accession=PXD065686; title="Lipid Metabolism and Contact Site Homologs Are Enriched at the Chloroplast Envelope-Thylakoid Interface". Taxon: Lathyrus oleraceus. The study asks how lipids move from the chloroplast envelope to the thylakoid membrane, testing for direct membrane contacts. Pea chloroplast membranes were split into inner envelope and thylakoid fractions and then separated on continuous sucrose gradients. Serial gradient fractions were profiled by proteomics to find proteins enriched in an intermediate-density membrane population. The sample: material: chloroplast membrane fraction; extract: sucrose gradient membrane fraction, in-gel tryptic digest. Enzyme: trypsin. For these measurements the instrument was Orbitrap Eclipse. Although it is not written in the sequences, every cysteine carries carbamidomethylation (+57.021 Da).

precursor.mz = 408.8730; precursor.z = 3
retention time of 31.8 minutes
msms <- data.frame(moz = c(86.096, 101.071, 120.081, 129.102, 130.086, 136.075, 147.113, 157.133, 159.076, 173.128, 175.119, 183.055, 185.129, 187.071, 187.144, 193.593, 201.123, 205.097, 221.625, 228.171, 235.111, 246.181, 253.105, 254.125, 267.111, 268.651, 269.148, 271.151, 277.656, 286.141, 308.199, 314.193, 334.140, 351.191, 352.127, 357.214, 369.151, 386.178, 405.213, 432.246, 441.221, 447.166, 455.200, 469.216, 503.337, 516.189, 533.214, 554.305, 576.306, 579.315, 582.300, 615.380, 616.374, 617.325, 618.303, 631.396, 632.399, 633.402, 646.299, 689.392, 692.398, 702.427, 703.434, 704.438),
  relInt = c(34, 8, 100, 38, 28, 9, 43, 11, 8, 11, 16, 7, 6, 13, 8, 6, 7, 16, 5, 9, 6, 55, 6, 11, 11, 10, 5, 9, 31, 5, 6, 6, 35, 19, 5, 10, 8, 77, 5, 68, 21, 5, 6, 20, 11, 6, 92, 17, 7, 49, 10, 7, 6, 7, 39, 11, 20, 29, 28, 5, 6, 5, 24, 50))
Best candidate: NRDM(ox)LFGEVK
Match confidence: near certain, 99%
Monoisotopic mass: 1223.5969 Da
Intensity explained: 67%
Bonds covered: 7 of 9
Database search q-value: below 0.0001
Taxon: Pisum sativum
Neutral mass: 1223.597 Da
Order not fixed by the main ion series: N1-R2, G7-E8
Labelled peaks:
m/z 86.10: imm(L/I)
m/z 120.08: imm(F)
m/z 129.10: y1-H2O
m/z 130.09: y1-NH3
m/z 147.11: y1
m/z 159.08: int GE-CO
m/z 187.07: int GE
m/z 193.59: b3 2+
m/z 205.10: int FG
m/z 228.17: y2-H2O
m/z 246.18: y2
m/z 254.13: b2-NH3
m/z 267.11: b4 2+
m/z 271.15: b2
m/z 286.14: int GEV
m/z 334.14: int FGE
m/z 357.21: y3-H2O
m/z 369.15: b3-NH3
m/z 386.18: b3
m/z 432.25: y4
m/z 469.22: y8-NH3 2+
m/z 516.19: b4-NH3
m/z 533.21: b4
m/z 579.32: y5
m/z 582.30: b5-CH4SO
m/z 618.30: a5
m/z 646.30: b5
m/z 692.40: y6